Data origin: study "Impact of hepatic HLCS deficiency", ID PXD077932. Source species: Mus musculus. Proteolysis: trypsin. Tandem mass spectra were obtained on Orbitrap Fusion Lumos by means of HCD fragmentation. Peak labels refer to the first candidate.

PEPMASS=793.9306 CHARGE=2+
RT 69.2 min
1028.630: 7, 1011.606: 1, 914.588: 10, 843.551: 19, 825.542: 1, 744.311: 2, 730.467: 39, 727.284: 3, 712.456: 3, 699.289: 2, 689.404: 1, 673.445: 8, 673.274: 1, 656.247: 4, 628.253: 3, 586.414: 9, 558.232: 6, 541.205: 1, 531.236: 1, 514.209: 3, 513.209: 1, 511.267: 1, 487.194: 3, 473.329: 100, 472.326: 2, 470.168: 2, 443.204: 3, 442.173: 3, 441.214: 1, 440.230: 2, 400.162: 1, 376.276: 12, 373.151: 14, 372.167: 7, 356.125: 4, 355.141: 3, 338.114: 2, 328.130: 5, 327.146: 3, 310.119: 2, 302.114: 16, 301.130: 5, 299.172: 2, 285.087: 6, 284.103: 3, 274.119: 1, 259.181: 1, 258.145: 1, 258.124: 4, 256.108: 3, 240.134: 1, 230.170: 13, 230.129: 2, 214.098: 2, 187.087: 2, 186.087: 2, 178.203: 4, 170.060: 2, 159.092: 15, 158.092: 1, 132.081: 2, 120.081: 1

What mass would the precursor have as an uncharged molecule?
1585.847 Da, from (m/z − 1.00728) × 2.

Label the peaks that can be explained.
376.276  y1
473.329  y2
586.414  y3
673.445  y4
730.467  y5
843.551  y6
914.588  y7
1028.630  y8
302.114  b2
373.151  b3
673.274  b5
744.311  b6
712.456  y5-18
825.542  y6-18
1011.606  y8-17
284.103  b2-18
355.141  b3-18
656.247  b5-17
727.284  b6-17
274.119  a2
158.092  int. NA-28
186.087  int. NA
230.129  int. AW-28
240.134  int. LGS-18
258.124  int. AW
258.145  int. LGS
299.172  int. NAL
301.130  int. WN
372.167  int. AWN
443.204  int. AWNA
487.194  int. DAWN
159.092  immonium W
230.170  tag ion

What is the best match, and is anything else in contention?
WDAWNALGSLPK(+229.16) 99%

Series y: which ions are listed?
y1, y2, y3, y4, y5, y6, y7 and y8.

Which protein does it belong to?
Enoyl-CoA delta isomerase 2 (Eci2, Q9WUR2), residues 91 to 102.